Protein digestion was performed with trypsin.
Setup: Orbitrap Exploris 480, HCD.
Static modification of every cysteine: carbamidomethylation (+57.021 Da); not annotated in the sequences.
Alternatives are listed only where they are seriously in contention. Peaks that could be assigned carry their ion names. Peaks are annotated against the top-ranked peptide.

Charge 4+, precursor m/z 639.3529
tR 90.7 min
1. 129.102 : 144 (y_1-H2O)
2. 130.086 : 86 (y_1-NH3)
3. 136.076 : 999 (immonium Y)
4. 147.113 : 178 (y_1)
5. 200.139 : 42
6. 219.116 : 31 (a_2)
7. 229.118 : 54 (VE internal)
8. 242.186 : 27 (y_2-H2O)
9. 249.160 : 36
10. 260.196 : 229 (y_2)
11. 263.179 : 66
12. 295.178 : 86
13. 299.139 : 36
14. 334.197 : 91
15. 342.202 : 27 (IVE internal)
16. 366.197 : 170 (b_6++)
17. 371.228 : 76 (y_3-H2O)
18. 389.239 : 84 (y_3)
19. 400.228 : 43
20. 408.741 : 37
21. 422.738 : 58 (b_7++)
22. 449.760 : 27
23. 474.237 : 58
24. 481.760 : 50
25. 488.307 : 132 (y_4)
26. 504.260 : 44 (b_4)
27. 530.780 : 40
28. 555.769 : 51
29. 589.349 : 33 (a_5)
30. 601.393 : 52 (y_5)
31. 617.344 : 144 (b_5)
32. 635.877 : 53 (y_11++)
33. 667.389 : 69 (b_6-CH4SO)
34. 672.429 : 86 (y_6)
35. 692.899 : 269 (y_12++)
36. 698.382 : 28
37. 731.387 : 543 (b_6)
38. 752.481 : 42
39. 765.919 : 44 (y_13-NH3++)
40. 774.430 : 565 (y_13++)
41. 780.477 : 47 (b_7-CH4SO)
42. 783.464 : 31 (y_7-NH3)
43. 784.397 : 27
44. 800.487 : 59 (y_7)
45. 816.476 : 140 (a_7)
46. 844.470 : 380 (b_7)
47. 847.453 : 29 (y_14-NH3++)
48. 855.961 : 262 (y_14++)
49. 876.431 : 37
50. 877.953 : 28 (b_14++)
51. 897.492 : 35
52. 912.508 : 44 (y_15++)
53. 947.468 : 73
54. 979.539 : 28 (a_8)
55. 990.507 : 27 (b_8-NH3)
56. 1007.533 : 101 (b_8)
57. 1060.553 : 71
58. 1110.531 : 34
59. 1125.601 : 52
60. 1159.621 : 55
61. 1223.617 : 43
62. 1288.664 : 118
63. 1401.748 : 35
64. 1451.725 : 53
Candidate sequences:
  M[+15.9949]VRTINLYYNNRTVQAIVELK: confident, 99%
Chemical formula: C113H188N32O33S; Monoisotopic mass: 2553.3737 Da; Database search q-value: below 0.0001